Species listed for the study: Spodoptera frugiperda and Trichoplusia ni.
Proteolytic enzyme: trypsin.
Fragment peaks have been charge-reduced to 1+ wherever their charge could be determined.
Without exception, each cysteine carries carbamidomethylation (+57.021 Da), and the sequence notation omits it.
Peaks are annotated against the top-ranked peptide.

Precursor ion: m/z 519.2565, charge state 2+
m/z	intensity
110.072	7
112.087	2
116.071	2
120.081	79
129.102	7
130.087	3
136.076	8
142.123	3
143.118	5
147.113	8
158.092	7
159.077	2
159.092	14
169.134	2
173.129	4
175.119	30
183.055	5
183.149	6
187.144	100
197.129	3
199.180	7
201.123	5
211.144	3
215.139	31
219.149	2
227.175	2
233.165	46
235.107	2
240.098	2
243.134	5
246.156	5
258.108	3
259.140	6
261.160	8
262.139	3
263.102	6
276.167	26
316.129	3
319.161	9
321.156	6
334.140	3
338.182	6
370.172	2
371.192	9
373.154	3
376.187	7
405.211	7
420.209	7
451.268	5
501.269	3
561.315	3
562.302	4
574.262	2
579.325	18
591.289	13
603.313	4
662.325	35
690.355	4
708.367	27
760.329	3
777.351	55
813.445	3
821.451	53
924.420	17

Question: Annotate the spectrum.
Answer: y1 +R = 175.119 | y2 +T = 276.167 | y3 +E = 405.211 | y4 +W = 591.289 | y5 +A = 662.325 | y6 +D = 777.351 | y7 +F = 924.420 | b2 +LF = 261.160 | b3 +D = 376.187 | y1-NH3 = 158.092 | y2-NH3 = 259.140 | y4-NH3 = 574.262 | y6-NH3 = 760.329 | a2 = 233.165 | int(FD-CO) = 235.107 | int(FD) = 263.102 | int(WE) = 316.129 | int(FDA) = 334.140 | int(DAW) = 373.154 | R-NH3 immonium = 112.087 | F immonium = 120.081 | W immonium = 159.092

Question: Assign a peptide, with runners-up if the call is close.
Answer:
- LFDAWETR [0.99]

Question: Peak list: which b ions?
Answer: b2 and b3.

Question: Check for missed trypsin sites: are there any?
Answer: No, none.